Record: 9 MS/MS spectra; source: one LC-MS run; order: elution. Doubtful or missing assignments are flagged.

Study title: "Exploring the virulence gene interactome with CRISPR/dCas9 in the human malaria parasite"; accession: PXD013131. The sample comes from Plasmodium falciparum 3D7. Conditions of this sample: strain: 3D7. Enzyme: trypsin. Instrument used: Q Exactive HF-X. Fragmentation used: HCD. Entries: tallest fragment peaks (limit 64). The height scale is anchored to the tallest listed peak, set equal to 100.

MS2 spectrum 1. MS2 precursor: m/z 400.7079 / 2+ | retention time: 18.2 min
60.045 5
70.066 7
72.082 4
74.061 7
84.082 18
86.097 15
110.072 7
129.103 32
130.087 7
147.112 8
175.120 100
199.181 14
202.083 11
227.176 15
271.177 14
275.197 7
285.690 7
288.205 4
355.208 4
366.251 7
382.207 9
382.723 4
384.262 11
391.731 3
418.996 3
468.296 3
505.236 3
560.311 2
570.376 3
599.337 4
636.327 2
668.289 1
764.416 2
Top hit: SNMLAHK
How sure: more likely than not, 75%
Fragment assignments: 60.045 -> a1; 84.082 -> immonium K-NH3; 86.097 -> immonium L/I; 110.072 -> immonium H; 129.103 -> y1-H2O; 130.087 -> y1-NH3; 147.112 -> y1; 202.083 -> b2; 355.208 -> y3; 468.296 -> y4; 599.337 -> y5

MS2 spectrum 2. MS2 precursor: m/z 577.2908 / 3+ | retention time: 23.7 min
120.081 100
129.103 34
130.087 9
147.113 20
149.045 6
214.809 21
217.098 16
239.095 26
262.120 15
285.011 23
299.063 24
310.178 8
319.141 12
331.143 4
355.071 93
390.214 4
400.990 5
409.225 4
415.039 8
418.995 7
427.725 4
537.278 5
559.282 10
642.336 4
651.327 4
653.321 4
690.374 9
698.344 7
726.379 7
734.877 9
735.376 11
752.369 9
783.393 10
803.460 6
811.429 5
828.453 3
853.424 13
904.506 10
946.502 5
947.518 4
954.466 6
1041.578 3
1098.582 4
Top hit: FNGGANAGHTISVNDKK
How sure: almost certain, 99%
Fragment assignments: 120.081 -> immonium F; 129.103 -> y1-H2O; 130.087 -> y1-NH3; 147.113 -> y1; 262.120 -> b2; 319.141 -> b3; 642.336 -> y12 2+; 690.374 -> y6; 726.379 -> y15-NH3 2+; 734.877 -> y15 2+; 735.376 -> y15 2+ 13C; 783.393 -> y16-NH3 2+; 803.460 -> y7; 904.506 -> y8; 1041.578 -> y9; 1098.582 -> y10

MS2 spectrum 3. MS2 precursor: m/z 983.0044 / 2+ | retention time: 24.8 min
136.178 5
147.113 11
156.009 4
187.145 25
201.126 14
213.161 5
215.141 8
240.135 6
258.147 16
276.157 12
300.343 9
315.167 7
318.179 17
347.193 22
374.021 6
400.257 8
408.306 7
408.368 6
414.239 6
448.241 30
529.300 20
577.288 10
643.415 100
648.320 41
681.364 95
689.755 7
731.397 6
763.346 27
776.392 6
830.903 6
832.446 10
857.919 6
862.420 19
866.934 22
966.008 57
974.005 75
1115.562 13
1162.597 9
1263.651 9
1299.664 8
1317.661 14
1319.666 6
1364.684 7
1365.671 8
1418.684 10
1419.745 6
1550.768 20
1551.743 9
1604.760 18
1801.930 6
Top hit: no reliable match

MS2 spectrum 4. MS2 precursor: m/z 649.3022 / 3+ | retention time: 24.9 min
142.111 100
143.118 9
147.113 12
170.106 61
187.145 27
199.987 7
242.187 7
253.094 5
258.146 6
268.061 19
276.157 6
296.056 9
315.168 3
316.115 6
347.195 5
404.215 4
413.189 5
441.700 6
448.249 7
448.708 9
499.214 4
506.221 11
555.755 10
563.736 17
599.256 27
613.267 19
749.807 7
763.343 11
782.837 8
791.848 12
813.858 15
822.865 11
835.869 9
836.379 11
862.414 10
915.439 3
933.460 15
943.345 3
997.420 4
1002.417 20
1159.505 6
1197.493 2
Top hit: no confident match

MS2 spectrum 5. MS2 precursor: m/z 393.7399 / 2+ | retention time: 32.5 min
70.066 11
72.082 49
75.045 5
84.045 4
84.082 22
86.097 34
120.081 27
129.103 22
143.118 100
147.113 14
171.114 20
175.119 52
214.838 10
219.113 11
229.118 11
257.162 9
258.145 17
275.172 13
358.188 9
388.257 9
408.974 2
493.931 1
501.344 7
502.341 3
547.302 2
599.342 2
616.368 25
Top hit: LGIDIQK
How sure: more likely than not, 70%
Fragment assignments: 84.045 -> immonium Q-NH3; 84.082 -> immonium K-NH3; 86.097 -> immonium L/I; 129.103 -> y1-H2O; 143.118 -> a2; 147.113 -> y1; 171.114 -> b2; 229.118 -> internal ID; 257.162 -> y2-H2O; 258.145 -> y2-NH3; 275.172 -> y2; 388.257 -> y3; 599.342 -> y5-NH3; 616.368 -> y5

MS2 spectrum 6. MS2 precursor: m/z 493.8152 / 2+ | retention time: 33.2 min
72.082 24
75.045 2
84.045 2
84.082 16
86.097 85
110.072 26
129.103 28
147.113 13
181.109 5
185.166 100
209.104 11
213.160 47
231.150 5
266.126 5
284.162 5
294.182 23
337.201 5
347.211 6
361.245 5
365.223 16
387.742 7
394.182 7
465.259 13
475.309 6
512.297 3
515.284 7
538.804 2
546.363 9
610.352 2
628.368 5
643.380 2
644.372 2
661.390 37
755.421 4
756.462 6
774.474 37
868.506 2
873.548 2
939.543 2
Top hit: no confident match

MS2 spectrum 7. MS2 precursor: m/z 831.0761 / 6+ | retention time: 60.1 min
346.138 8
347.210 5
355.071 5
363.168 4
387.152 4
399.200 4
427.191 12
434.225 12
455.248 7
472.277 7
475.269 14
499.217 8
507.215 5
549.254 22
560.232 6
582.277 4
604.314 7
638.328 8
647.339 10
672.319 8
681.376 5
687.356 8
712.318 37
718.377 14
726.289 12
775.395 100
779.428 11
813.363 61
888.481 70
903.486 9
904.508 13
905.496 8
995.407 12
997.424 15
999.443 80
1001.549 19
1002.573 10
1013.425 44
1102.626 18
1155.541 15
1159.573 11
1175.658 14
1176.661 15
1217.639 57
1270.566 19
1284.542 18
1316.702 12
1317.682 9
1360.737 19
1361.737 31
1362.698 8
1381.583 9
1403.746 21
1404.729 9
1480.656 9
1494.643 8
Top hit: unidentified

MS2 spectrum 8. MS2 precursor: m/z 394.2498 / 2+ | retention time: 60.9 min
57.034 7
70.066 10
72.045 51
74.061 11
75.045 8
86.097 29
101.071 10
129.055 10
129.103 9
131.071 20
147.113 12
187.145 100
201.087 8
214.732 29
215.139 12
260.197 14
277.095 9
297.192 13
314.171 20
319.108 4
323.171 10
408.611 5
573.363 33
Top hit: AELLTIK
How sure: about even, 45%
Fragment assignments: 74.061 -> immonium T; 86.097 -> immonium L/I; 129.103 -> y1-H2O; 147.113 -> y1; 201.087 -> b2; 260.197 -> y2; 314.171 -> b3

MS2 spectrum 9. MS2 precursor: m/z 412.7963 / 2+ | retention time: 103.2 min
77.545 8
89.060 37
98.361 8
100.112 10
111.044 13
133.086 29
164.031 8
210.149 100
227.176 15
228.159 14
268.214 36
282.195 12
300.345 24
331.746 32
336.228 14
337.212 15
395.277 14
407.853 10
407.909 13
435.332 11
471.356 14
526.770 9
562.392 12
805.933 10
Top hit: none found